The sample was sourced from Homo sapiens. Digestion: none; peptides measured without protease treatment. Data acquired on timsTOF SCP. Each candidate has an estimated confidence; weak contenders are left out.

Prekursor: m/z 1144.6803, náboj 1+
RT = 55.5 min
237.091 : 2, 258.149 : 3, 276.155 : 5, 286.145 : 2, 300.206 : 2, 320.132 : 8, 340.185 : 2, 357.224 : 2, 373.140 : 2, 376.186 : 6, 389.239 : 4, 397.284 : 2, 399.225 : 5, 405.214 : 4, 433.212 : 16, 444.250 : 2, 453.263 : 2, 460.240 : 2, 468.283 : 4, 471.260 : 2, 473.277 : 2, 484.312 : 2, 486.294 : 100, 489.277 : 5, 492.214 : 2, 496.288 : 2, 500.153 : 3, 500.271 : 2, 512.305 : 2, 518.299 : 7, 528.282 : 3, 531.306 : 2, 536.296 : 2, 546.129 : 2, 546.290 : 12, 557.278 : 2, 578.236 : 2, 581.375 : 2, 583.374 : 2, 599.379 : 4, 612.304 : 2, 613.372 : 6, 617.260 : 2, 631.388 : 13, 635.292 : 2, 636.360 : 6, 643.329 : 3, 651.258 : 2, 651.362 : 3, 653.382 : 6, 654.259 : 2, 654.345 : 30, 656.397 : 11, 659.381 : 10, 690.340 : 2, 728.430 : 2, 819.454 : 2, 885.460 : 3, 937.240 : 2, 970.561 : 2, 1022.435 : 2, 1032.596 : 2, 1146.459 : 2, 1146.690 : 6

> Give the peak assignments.
276.155 y2 +EK | 389.239 y3 +L | 486.294 y4 +P | 599.379 y5 +I | 656.397 y6 +G | 489.277 b4 | 546.290 b5 +G | 659.381 b6 +I | 258.149 y2-18 | 468.283 y4-18 | 581.375 y5-18 | 528.282 b5-18 | 518.299 a5 | 631.388 a6 | 286.145 internal DGI | 340.185 internal PLE | 376.186 internal LFD | 433.212 internal LFDG

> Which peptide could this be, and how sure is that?
ILFDGIPLEK (prob. 99%)

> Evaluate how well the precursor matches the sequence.
The theoretical value, m/z 1144.6612, yields a relative error of +16.7 ppm.

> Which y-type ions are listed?
y2, y3, y4, y5 and y6.

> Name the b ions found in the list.
b4, b5 and b6.